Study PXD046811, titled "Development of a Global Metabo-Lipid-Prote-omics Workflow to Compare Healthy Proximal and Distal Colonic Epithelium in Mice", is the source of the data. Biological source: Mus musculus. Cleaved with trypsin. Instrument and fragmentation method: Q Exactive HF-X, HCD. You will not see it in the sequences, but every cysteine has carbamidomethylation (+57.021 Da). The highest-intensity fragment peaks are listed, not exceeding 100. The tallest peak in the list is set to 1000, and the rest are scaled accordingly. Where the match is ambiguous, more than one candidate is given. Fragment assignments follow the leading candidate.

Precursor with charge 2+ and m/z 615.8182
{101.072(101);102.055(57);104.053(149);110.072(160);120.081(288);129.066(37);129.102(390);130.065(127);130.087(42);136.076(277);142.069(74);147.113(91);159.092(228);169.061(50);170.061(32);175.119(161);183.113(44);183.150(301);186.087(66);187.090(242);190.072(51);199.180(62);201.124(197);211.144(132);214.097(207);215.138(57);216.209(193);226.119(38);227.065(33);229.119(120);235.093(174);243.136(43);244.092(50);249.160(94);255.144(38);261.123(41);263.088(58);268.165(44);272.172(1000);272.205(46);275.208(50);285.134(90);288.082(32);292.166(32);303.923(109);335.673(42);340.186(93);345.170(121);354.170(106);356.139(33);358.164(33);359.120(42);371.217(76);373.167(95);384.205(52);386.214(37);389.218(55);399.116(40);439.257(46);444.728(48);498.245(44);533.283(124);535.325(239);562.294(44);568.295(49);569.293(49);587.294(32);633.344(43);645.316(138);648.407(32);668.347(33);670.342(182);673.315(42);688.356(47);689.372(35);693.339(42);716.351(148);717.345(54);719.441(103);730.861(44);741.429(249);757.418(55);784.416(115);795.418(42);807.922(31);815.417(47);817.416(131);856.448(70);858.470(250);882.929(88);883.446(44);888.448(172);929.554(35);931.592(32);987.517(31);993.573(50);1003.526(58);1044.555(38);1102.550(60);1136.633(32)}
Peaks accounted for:
175.12,y1
272.17,y2
757.42,y7
858.47,y8
1044.56,y9
373.17,b2
255.14,y2-NH3
345.17,a2
159.09,immonium W
Proposed sequence: WWTSGILDPR
Estimated probability: 99%
PTMs: none
Share of listed intensity explained: 20%
Backbone bonds with an ion: 5 of 9
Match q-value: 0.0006
Organism: Mus musculus
Precursor neutral mass: 1229.622 Da
Residues the ladder does not order: S4-D8